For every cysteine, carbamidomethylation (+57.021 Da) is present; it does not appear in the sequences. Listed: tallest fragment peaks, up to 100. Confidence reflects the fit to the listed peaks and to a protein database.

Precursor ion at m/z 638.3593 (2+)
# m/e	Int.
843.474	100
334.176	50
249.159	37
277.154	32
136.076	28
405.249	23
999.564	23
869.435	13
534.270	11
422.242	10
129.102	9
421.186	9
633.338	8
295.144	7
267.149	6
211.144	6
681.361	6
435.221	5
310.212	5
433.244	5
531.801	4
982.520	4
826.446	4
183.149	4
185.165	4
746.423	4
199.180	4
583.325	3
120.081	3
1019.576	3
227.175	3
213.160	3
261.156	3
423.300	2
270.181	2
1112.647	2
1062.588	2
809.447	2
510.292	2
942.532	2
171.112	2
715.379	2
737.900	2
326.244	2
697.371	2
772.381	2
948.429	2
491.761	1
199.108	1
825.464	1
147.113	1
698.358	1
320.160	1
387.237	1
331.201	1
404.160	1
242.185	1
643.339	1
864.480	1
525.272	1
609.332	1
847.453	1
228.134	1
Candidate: YLGVPLVLCNK (99%)
Modified residues: only the fixed ones
Bonds covered: 10 of 10
Observed mass: 1274.704 Da
Peaks accounted for: 843.474 -> y(7) | 334.176 -> b(3) | 249.159 -> a(2) | 277.154 -> b(2) | 136.076 -> Y immonium | 405.249 -> a(4) | 999.564 -> y(9) | 534.270 -> y(4) | 422.242 -> y(7)²⁺ | 129.102 -> y(1)-H2O | 421.186 -> y(3) | 633.338 -> y(5) | 211.144 -> internal PL | 310.212 -> internal VPL | 433.244 -> b(4) | 826.446 -> y(7)-NH3 | 183.149 -> internal PL-CO | 185.165 -> internal LV-CO | 746.423 -> y(6) | 583.325 -> internal PLVLC | 213.160 -> internal LV | 261.156 -> y(2) | 423.300 -> internal PLVL | 270.181 -> internal LGV | 1112.647 -> y(10) | 171.112 -> internal LG | 326.244 -> internal LVL | 697.371 -> internal PLVLCN | 147.113 -> y(1) | 404.160 -> y(3)-NH3
Further peaks fit a co-eluting peptide: FFLPEEEIPR/2 at m/z 638.83, with 295.144 -> b(2) | 643.339 -> y(5) | 772.381 -> y(6) | 869.435 -> y(7) | 982.520 -> y(8)

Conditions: Proteins were proteolysed with trypsin. MS2 spectra: HCD, acquired on Orbitrap Exploris 480.